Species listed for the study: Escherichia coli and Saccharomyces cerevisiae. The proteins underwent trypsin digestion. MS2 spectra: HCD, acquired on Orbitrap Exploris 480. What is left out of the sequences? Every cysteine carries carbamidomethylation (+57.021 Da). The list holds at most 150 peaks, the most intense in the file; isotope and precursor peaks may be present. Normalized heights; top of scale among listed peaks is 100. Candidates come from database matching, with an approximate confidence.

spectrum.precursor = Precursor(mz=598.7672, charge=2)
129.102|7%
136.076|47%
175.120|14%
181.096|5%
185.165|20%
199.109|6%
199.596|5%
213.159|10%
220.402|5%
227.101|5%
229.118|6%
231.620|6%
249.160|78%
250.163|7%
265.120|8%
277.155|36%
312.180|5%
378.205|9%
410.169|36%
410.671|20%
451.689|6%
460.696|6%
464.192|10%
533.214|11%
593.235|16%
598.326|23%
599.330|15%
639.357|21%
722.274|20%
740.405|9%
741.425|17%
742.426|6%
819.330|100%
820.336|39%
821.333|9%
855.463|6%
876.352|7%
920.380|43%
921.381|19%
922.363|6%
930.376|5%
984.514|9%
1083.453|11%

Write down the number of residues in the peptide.
Number of residues: 9.

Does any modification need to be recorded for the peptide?
Negative.

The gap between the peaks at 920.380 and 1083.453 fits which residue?
Delta = 163.073; match: tyrosine (Y) (residue mass 163.063).

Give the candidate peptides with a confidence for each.
IYTPEECER
ID confidence: confident, 99%
Next best: nothing close

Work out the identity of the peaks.
m/z 136.076: Y immonium
m/z 175.120: y1+
m/z 181.096: int TP-H2O
m/z 199.109: int TP
m/z 227.101: int PE
m/z 249.160: a2+
m/z 250.163: a2+ isotope
m/z 265.120: int YT
m/z 277.155: b2+
m/z 378.205: b3+
m/z 410.169: y6++
m/z 410.671: y6++ isotope
m/z 451.689: y7-H2O++
m/z 460.696: y7++
m/z 464.192: y3+
m/z 533.214: y8-H2O++
m/z 593.235: y4+
m/z 722.274: y5+
m/z 819.330: y6+
m/z 820.336: y6+ isotope
m/z 821.333: y6+ 2nd isotope
m/z 920.380: y7+
m/z 921.381: y7+ isotope
m/z 1083.453: y8+